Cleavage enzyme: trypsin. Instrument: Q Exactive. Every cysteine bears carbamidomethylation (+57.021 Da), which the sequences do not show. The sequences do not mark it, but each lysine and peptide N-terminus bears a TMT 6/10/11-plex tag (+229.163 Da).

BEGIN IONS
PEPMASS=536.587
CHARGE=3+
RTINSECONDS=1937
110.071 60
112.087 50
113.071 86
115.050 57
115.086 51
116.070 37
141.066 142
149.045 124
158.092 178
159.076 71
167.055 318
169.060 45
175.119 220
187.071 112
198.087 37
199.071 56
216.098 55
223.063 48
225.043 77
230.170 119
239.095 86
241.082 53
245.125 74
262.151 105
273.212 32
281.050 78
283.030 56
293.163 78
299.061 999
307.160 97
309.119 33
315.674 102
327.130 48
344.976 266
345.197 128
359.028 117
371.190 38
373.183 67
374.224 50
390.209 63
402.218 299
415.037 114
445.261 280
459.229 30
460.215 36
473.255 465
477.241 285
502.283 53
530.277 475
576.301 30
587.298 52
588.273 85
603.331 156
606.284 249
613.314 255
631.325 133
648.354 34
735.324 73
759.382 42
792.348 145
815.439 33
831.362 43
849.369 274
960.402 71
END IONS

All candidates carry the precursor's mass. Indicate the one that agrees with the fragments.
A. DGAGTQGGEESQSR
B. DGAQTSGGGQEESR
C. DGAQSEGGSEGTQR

DGAGTQGGEESQSR, option A. b and y ions with a match: 14 for A, 5 for B and 4 for C.

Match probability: 99%
What each peak is: b4 530.277, b3 473.255, b2 402.218, y4 477.241, a3 445.261, y8 849.369, b5-H2O 613.314, y5 606.284, y1 175.119, y1-NH3 158.092, a5 603.331, y7 792.348, internal GT-H2O 141.066, b5 631.325, b1 345.197, whole tag 230.170, internal GE 187.071, y2 262.151, y5-H2O 588.273, y2-NH3 245.125, y6 735.324, y9-NH3 960.402, internal GT 159.076, y3-NH3 373.183, y3 390.209, internal GG 115.050, internal SQ 216.098, a4 502.283, a2 374.224, Imm-R-NH3 112.087, internal GE-H2O 169.060, y8-H2O 831.362, b6 759.382, internal SQ-H2O 198.087, y4-NH3 460.215, y4-H2O 459.229